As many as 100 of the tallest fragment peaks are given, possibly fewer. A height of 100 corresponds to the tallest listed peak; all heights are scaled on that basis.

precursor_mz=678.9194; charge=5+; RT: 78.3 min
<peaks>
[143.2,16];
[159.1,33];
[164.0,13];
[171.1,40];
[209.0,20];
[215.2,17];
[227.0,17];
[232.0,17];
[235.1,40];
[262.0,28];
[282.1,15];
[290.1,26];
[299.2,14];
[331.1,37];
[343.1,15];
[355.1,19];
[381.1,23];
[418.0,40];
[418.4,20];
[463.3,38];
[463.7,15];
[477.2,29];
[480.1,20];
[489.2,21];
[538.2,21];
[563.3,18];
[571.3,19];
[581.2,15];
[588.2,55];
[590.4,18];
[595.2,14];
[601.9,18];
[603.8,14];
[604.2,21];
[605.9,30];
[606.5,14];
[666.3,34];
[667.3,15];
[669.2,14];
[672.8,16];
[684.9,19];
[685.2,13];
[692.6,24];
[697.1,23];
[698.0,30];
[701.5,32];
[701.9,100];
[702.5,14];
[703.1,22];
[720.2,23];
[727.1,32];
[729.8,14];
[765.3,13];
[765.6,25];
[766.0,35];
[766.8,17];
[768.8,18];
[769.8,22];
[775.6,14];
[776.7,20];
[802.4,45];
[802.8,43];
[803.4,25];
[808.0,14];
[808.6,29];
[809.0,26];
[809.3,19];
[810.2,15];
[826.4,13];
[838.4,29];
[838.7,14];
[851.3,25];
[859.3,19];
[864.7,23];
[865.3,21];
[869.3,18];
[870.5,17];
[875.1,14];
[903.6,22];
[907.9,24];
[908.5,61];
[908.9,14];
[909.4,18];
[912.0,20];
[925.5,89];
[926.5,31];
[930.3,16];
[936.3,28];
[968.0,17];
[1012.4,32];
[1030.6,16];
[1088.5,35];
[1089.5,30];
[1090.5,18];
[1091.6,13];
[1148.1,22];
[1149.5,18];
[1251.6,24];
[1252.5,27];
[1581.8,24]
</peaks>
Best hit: VAC[Carbamidomethyl]EQPPSVEN[Deamidated]GVAHPHSEIYYSGDKVTYR
Probability correct: 0.30
Other candidates: none found
Observed mass: 3389.561 Da
Ion assignments:
mz,ion
538.2,y4
666.3,y5
838.4,y7
925.5,y8
463.3,y8(2+)
1088.5,y9
1251.6,y10
907.9,y15(2+)
605.9,y15(3+)
1012.4,y17(2+)
727.1,y19(3+)
765.6,y20(3+)
171.1,b2
331.1,b3
588.2,b5
685.2,b6
869.3,b8
851.3,b8-H2O
1252.5,b12-NH3
667.3,y5 M+1
926.5,y8 M+1
1089.5,y9 M+1

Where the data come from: Derived from Mus musculus. The sample was digested using trypsin. Fragment tolerance: 0.5 m/z.